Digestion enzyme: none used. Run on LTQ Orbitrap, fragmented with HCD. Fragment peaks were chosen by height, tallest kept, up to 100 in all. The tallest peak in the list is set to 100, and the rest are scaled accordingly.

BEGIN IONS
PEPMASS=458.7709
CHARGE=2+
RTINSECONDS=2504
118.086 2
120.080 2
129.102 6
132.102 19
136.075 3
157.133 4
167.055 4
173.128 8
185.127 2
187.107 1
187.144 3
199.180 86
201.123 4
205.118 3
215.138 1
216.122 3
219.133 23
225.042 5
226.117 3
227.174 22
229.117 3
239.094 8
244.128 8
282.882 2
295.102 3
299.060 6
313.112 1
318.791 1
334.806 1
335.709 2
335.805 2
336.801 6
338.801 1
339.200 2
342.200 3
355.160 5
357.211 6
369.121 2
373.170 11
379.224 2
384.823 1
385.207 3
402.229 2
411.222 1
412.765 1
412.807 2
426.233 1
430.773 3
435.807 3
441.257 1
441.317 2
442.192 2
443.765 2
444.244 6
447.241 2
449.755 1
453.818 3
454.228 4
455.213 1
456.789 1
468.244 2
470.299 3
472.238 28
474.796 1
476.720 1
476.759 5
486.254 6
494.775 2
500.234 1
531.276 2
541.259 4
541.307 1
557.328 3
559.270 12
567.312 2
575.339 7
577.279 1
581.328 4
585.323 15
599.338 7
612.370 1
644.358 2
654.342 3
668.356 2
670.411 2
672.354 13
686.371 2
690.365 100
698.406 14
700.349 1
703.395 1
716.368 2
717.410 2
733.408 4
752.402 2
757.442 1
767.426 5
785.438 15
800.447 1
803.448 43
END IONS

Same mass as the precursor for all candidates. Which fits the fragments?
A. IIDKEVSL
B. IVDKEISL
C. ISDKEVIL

A

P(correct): 98%
Matched peaks: 132.102 = y1, 219.133 = y2, 447.241 = y4, 575.339 = y5, 690.365 = y6, 803.448 = y7, 402.229 = y7(2+), 227.174 = b2, 342.200 = b3, 470.299 = b4, 599.338 = b5, 698.406 = b6, 785.438 = b7, 201.123 = y2-H2O, 557.328 = y5-H2O, 672.354 = y6-H2O, 581.328 = b5-H2O, 767.426 = b7-H2O, 199.180 = a2, 670.411 = a6, 757.442 = a7, 187.107 = int. VS, 229.117 = int. ID, 244.128 = int. DK, 355.160 = int. DKE-H2O, 357.211 = int. IDK, 373.170 = int. DKE, 444.244 = int. KEVS, 472.238 = int. DKEV, 486.254 = int. IDKE